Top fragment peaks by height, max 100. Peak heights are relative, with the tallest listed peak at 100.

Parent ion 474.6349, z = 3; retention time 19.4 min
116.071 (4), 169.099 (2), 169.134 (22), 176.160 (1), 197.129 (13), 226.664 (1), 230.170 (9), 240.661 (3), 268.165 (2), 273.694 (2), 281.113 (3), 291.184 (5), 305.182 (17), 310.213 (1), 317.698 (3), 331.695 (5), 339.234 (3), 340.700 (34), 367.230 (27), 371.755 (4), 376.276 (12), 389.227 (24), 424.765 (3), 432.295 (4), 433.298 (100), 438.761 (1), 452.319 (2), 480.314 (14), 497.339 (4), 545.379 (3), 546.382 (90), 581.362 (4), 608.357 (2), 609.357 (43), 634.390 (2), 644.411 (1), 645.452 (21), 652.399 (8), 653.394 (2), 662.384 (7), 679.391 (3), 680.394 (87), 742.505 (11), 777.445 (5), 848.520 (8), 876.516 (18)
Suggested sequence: (tmt)-HLEAPVIGK(tmt), 99%
Formula: C60[13C]8H114N14[15N]2O16
Calculated monoisotopic mass: 1420.8808 Da
Intensity explained: 94%
Bonds covered: 8 of 8
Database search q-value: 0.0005
Organism: Chlamydomonas reinhardtii
Observed mass: 1420.883 Da
Peaks accounted for: {"169.099": "internal-AP", "169.134": "internal-PV-28", "197.129": "internal-PV", "230.170": "tag ion", "240.661": "b_2^2", "268.165": "internal-APV", "273.694": "y_3^2", "305.182": "b_3^2", "310.213": "internal-PVI", "331.695": "b_4-18^2", "339.234": "a_1", "340.700": "b_4^2", "367.230": "b_1", "371.755": "y_5^2", "376.276": "y_1", "389.227": "b_5^2", "433.298": "y_2", "438.761": "b_6^2", "452.319": "a_2", "480.314": "b_2", "546.382": "y_3", "581.362": "a_3", "609.357": "b_3", "645.452": "y_4", "652.399": "a_4", "662.384": "b_4-18", "680.394": "b_4", "742.505": "y_5", "777.445": "b_5", "848.520": "a_6", "876.516": "b_6"}

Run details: The biological material was derived from Chlamydomonas reinhardtii. Sample details: material: extracellular vesicles from culture medium. Digestion was done with trypsin. Peptides were fragmented with HCD and the spectra were recorded on Orbitrap Fusion.